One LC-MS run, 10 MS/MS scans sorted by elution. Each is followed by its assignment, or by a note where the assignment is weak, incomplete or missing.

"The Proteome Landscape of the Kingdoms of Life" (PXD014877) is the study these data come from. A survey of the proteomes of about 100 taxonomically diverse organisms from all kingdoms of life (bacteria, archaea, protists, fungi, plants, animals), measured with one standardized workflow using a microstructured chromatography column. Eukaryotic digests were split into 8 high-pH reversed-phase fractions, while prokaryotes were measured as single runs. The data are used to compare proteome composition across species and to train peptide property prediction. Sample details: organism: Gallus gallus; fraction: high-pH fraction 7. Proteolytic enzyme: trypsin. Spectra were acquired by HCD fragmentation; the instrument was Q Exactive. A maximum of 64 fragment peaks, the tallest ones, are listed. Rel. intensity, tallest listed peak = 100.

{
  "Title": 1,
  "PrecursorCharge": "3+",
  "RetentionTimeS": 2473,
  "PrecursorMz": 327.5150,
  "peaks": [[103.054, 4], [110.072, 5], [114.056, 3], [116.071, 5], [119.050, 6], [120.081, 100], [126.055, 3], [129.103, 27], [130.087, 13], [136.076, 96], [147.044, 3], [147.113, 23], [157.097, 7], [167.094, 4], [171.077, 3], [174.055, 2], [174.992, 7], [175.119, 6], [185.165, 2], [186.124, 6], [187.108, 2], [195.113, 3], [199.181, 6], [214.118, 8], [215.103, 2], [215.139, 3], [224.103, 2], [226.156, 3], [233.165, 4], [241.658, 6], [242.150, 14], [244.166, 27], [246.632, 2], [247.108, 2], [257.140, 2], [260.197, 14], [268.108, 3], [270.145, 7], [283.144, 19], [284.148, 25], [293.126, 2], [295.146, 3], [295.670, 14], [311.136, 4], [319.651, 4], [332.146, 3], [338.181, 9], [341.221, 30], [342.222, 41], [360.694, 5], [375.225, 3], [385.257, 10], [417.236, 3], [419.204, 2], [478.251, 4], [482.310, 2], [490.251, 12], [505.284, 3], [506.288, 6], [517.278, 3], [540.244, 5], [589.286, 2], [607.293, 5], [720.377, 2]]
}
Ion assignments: 120.08: imm(F), 129.10: y1-H2O+, 147.11: y1+, 130.09: y1-NH3+, 110.07: imm(H), 360.69: y5++, 607.29: y4+, 233.17: a2+, 478.25: y3+, 295.15: y4-H2O++, 417.24: y6++, 589.29: y4-H2O+, 720.38: y5+
Peptide: FLLEH(cam)HK [0.40]; alternatively FLLEHH(cam)K [0.35]
These differ only in where the modification sits.

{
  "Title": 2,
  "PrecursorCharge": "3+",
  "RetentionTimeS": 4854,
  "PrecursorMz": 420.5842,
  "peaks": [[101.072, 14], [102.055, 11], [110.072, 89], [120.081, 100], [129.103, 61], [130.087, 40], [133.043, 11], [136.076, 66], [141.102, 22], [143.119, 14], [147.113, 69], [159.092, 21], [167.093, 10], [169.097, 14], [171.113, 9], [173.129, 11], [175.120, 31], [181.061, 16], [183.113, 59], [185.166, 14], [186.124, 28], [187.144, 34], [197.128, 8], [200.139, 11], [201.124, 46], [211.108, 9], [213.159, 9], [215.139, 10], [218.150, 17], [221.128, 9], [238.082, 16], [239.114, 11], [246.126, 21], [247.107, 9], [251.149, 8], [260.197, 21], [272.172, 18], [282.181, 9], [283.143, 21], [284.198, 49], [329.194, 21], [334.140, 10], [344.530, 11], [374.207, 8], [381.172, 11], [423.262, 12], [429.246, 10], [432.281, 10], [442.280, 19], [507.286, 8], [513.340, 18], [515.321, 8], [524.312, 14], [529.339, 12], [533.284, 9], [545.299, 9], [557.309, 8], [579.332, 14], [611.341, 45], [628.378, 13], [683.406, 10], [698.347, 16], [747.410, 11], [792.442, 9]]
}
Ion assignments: 147.11: y1+, 129.10: y1-H2O+, 201.12: y2-NH3+, 130.09: y1-NH3+, 187.14: a2+, 513.34: b4+, 218.15: y2+, 200.14: y2-H2O+, 747.41: y7+, 432.28: y4+, 683.41: y7-CH4SO+, 215.14: b2+, 374.21: y7++, 197.13: b2-H2O+, 515.32: y5-CH4SO+
Peptide: TLK(cam)IPAM(ox)TIAK [0.70]

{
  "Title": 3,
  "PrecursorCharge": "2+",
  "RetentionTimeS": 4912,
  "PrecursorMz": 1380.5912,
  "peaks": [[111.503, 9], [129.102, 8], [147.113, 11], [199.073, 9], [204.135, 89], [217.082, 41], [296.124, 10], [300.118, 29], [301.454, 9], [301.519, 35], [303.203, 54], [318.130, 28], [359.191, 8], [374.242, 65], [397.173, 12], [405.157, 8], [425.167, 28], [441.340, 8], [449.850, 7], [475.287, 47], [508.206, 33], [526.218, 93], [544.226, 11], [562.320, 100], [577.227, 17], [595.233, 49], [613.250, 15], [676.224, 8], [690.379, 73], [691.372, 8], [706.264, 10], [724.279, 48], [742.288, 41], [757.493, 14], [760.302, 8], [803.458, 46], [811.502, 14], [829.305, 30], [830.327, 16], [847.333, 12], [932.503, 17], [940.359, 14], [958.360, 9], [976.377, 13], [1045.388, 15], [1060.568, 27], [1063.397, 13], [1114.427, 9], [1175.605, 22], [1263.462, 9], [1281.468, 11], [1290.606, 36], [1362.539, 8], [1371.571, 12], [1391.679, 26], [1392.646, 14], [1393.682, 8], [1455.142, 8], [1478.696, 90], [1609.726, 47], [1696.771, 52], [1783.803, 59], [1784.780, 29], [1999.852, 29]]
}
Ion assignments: 562.32: y6+, 526.22: b5-H2O+, 1478.70: y14+, 204.14: y2+, 690.38: y7+, 374.24: y4+, 1783.80: y17+, 303.20: y3+, 1696.77: y16+, 475.29: y5+, 1609.73: y15+, 803.46: y8+, 217.08: SE internal, 742.29: b7-H2O+, 1290.61: y12+, 1999.85: y19+, 300.12: SET-H2O internal, 425.17: b4-H2O+, 318.13: SET internal, 1060.57: y10+, 1391.68: y13+, 1175.61: y11+, 932.50: y9+, 1045.39: b10-H2O+, 613.25: b6-H2O+, 1063.40: b10+, 976.38: b9+, 847.33: b8+, 1371.57: p-NH3++, 147.11: y1+, 1281.47: b12+, 544.23: b5+, 296.12: b3-H2O+, 1263.46: b12-H2O+, 958.36: b9-H2O+, 199.07: SE-H2O internal, 359.19: STAV internal, 129.10: y1-H2O+, 760.30: b7+
Peptide: EPSETSESESSMSTDDQELQSTAVGK isolated at M+1 [0.99]
PTMs: none | Order not shown by the fragments: E1-T5, S6-E7

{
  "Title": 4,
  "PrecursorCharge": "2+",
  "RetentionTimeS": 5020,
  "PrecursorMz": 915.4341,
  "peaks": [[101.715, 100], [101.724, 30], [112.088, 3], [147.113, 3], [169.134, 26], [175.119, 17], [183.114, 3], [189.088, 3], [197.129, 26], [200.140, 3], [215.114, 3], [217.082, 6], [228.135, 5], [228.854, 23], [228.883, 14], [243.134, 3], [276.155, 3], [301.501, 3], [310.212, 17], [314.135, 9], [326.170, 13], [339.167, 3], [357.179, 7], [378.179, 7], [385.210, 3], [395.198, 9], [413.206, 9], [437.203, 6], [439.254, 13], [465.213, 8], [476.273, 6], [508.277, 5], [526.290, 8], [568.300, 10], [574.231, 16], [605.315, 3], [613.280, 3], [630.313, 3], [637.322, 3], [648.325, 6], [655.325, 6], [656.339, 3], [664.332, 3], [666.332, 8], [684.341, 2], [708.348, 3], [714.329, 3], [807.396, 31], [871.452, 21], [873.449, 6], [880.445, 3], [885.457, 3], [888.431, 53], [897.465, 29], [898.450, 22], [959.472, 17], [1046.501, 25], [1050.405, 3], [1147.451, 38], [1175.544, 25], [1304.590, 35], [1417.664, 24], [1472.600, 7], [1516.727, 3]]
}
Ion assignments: 888.43: y7+, 1304.59: y11+, 807.40: y14++, 1046.50: y9+, 1175.54: y10+, 1417.66: y12+, 959.47: y8+, 310.21: PVL internal, 439.25: EPVL internal, 326.17: EPV internal, 568.30: PVLEE internal, 314.14: b3+, 413.21: b4+, 395.20: b4-H2O+, 526.29: b5+, 476.27: y4+, 655.33: b6+, 217.08: b2+, 508.28: b5-H2O+, 276.16: y2+, 385.21: a4+, 605.32: y5+, 613.28: PE(cam)ETV internal, 147.11: y1+, 1516.73: y13+, 189.09: a2+, 637.32: b6-H2O+
Peptide: SEPVLEESAPE(cam)ETVEK [0.70]

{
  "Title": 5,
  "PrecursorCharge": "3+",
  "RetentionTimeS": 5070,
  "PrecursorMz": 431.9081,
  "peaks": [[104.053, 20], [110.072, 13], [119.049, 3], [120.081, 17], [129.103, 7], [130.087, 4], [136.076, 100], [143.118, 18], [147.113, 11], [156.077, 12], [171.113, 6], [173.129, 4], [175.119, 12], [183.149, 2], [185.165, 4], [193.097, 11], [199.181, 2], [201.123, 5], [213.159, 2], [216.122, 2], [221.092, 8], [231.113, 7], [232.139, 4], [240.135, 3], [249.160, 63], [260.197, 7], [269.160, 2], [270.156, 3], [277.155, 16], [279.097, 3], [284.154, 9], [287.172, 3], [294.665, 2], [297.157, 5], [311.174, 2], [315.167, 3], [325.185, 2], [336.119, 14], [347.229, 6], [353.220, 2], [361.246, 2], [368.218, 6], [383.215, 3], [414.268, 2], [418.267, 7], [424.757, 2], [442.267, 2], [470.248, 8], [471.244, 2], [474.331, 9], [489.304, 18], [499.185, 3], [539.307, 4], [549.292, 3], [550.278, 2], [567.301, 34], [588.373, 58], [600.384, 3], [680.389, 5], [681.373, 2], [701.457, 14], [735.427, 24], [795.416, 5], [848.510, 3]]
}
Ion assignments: 735.43: y6+, 104.05: imm(M), 110.07: imm(H), 175.12: y1+, 368.22: y6++, 539.31: y4+, 848.51: y7+, 270.16: y4++, 311.17: y5-NH3++, 424.76: y7++
Peptide: MGGSIIPVHQVR [0.35]

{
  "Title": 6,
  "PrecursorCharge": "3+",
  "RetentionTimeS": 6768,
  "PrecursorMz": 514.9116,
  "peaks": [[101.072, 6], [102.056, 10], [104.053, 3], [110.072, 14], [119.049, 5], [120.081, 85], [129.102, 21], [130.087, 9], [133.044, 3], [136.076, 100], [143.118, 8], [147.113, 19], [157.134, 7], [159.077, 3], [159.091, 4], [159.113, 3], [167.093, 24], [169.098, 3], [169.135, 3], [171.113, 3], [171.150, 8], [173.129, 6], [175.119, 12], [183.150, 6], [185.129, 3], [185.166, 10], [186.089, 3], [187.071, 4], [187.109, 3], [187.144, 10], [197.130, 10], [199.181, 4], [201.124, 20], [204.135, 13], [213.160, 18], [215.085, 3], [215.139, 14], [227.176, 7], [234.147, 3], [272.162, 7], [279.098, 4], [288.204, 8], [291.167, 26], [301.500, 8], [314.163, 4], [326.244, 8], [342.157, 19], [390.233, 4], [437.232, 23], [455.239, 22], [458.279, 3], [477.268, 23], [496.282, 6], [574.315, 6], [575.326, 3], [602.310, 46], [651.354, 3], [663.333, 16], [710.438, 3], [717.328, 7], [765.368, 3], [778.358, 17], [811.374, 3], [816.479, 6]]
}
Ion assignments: 136.08: imm(Y), 120.08: imm(F), 602.31: b4+, 291.17: y3+, 167.09: a1+, 477.27: y5+, 437.23: b3-H2O+, 455.24: b3+, 129.10: y1-H2O+, 147.11: y1+, 342.16: b2+, 778.36: y8+, 663.33: y7+, 110.07: imm(H), 204.14: y2+, 102.06: imm(E), 130.09: y1-NH3+, 574.32: a4+, 314.16: a2+, 279.10: YD internal, 187.07: GE internal, 390.23: y4+, 159.08: GE-CO internal, 187.11: y2-NH3+, 765.37: b5+
Peptide: H(cam)FLFYDGESVSGK [0.40]; alternatively (cam)-HFLFYDGESVSGK [0.30]
These differ only in where the modification sits.

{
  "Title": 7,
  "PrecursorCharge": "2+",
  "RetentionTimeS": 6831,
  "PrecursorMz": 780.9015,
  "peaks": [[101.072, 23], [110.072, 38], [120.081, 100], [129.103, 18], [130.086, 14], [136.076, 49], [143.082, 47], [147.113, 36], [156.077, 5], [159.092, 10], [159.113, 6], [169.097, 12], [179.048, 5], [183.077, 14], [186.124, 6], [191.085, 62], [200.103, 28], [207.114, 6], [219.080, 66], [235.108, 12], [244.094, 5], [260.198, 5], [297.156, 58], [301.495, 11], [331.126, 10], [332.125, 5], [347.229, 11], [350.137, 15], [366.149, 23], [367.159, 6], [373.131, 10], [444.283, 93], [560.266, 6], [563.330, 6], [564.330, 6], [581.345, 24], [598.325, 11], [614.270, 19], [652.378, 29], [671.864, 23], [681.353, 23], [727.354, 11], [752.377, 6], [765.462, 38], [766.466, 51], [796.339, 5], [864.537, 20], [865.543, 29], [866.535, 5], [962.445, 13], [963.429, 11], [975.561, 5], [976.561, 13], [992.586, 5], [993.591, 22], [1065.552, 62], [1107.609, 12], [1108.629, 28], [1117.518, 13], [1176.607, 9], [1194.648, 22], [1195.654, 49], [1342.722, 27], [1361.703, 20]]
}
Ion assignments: 120.08: imm(F), 444.28: y4+, 219.08: b2+, 191.09: a2+, 766.47: y7+ M+1, 1195.65: y11+ M+1, 765.46: y7+, 110.07: imm(H), 147.11: y1+, 865.54: y8+ M+1, 652.38: y6+, 581.35: y5+, 101.07: imm(Q), 366.15: b3+, 1194.65: y11+, 993.59: y9+ M+1, 864.54: y8+, 129.10: y1-H2O+, 350.14: FSD internal, 130.09: y1-NH3+, 976.56: y9-NH3+ M+1, 1107.61: y10+, 235.11: FS internal, 347.23: y3+, 331.13: SDQ internal, 207.11: FS-CO internal, 564.33: y5-H2O+ M+1, 563.33: y5-H2O+, 992.59: y9+, 332.13: FSD-H2O internal, 975.56: y9-NH3+, 244.09: DQ internal, 260.20: y2+
Peptide: SMFSDQVLAHPSIK isolated at M+1 [0.99]
PTMs: none | Order not shown by the fragments: S1-M2

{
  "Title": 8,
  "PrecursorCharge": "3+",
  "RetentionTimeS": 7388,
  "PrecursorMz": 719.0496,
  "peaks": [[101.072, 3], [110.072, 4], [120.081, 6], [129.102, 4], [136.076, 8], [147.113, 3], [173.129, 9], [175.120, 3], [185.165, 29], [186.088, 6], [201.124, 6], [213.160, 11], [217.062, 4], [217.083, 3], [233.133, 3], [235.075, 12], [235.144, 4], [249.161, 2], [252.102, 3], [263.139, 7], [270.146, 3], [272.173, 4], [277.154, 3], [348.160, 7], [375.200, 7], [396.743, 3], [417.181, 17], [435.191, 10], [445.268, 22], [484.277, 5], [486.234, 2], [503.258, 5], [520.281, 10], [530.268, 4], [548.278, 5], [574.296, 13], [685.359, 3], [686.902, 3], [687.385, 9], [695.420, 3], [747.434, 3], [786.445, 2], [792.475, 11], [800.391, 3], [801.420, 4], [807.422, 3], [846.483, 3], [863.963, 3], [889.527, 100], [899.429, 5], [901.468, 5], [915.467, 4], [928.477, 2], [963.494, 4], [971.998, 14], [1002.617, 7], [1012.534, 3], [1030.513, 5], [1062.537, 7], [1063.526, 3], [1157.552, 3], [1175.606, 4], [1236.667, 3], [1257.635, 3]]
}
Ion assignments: 185.17: a2+, 972.00: y18++, 574.30: y6+, 213.16: b2+, 687.39: y7+, 375.20: y4+, 1030.51: y10+, 901.47: y9+, 503.26: y5+, 129.10: y1-H2O+, 963.49: y18-NH3++, 147.11: y1+, 1012.53: b9+, 1236.67: b11-H2O+, 1257.64: y12+, 807.42: y15++, 685.36: b12++, 863.96: y16++, 101.07: imm(Q), 486.23: y5-NH3+, 786.45: y8+, 928.48: y17++
Peptide: VISELNGK(cam)NIEDVIAQGNGK [0.70]

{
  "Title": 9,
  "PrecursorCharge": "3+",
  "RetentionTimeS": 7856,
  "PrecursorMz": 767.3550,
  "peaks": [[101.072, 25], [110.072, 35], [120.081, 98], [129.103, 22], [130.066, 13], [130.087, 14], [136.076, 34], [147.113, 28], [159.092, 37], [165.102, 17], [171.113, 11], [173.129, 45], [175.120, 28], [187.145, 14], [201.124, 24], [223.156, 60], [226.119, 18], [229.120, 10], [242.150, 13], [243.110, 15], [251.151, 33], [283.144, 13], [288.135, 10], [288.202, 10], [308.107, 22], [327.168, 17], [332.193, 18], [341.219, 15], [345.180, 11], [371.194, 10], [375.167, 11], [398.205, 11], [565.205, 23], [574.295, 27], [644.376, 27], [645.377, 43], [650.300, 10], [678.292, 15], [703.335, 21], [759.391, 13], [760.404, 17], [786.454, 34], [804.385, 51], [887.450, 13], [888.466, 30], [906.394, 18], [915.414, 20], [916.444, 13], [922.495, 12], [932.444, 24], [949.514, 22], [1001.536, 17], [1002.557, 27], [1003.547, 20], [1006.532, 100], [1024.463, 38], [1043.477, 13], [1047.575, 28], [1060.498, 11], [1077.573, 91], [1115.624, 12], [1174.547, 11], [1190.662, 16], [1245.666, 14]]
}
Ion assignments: 120.08: imm(F), 804.39: y7+, 147.11: y1+, 574.30: y5+, 101.07: imm(Q), 932.44: y8+, 565.21: b4+, 308.11: b2+, 129.10: y1-H2O+, 703.34: y6+, 915.41: y8-NH3+, 906.39: b7+, 332.19: y3+, 678.29: b5+, 130.09: y1-NH3+, 1043.48: y9-NH3+, 1060.50: y9+, 1174.55: y10+, 371.19: QEI internal, 650.30: a5+
Peptide: FC(cam)QEILDFANQQTENQGQK isolated at M+2 [0.99]
PTMs: carbamidomethylation on C2 | Order not shown by the fragments: F1-C2, Q3-E4, L6-D7, F8-A9, N15-Q16, G17-Q18

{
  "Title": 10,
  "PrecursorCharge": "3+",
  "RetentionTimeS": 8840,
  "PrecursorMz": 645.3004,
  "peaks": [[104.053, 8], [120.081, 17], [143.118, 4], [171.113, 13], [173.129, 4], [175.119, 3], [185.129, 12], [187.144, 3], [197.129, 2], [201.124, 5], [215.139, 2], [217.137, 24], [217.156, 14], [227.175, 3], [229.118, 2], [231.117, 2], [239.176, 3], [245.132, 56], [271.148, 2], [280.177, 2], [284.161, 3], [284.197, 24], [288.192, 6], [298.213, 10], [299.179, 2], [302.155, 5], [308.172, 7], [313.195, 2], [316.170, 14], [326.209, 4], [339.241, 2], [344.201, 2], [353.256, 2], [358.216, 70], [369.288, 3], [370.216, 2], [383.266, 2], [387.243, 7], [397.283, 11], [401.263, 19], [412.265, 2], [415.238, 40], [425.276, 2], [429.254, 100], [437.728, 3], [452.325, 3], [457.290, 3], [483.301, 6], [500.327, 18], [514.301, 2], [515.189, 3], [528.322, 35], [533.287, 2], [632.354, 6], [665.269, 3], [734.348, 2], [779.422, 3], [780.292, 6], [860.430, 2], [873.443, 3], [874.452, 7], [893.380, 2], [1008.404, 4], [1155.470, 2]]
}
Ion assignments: 120.08: imm(F), 308.17: b2+, 632.35: b6+, 780.29: y6+, 1008.40: y8+, 175.12: y1+, 665.27: y5+, 779.42: b7+, 893.38: y7+, 280.18: a2+, 533.29: b5+, 1155.47: y9+
Peptide: (cam)-HIPGAVFFDIDQC(cam)SDR [0.20]; alternatively H(cam)IPGAVFFDIDQC(cam)SDR [0.15]
These differ only in where the modification sits.